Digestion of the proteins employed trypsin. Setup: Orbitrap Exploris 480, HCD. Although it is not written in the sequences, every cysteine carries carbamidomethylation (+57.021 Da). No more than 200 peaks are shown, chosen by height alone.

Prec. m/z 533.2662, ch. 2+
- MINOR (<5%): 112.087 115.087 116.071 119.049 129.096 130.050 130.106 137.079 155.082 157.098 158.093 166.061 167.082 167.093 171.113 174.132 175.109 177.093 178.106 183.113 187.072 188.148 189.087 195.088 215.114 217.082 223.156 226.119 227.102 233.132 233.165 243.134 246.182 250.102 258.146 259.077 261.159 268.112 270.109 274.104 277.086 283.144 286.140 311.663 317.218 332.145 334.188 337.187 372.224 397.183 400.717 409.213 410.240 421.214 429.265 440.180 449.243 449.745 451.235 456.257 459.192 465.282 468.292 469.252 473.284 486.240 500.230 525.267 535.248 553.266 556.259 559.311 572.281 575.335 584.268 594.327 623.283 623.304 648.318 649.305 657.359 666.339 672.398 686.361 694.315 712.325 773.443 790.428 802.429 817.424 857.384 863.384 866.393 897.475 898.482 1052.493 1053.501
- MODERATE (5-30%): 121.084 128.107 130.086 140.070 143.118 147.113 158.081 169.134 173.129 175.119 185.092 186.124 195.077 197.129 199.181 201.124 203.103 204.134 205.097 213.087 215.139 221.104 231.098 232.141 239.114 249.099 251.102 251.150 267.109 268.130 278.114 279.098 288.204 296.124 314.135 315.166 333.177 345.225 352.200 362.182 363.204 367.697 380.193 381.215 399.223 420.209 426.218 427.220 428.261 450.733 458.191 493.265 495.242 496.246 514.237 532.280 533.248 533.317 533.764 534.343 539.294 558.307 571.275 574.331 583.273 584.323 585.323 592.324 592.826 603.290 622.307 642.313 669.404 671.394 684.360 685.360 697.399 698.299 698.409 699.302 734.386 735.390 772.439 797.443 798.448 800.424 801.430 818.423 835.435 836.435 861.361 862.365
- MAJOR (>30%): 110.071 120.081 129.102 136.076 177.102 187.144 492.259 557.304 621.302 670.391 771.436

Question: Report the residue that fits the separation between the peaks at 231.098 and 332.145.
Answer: The spacing comes out at 101.047. That corresponds to threonine (T), residue mass 101.048.

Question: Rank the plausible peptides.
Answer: ETTIEM(ox)LGR - confident

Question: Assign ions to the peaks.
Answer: 621.302 [y5] | 557.304 [y5-CH4SO] | 771.436 [y7-CH4SO] | 670.391 [y6-CH4SO] | 492.259 [y4] | 622.307 [y5 iso1] | 734.386 [y6] | 835.435 [y7] | 175.119 [y1] | 232.141 [y2] | 213.087 [b2-H2O] | 203.103 [a2] | 428.261 [y4-CH4SO] | 314.135 [b3-H2O] | 558.307 [y5-CH4SO iso1] | 345.225 [y3] | 772.439 [y7-CH4SO iso1] | 836.435 [y7 iso1] | 231.098 [b2] | 603.290 [y5-H2O] | 735.390 [y6 iso1] | 671.394 [y6-CH4SO iso1] | 427.220 [b4-H2O] | 493.265 [y4 iso1] | 367.697 [y6^2] | 158.093 [y1-NH3] | 409.213 [y7-H2O^2] | 112.087 [imm. R-NH3] | 817.424 [y7-H2O] | 429.265 [y4-CH4SO iso1] | 623.304 [y5 iso2] | 672.398 [y6-CH4SO iso2] | 559.311 [y5-CH4SO iso2] | 556.259 [b5-H2O] | 215.114 [y2-NH3] | 332.145 [b3] | 773.443 [y7-CH4SO iso2]

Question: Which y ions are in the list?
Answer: y1, y2, y3, y4, y5, y6 and y7.

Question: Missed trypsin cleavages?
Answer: Missed sites: 0.

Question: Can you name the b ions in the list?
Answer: b2 and b3.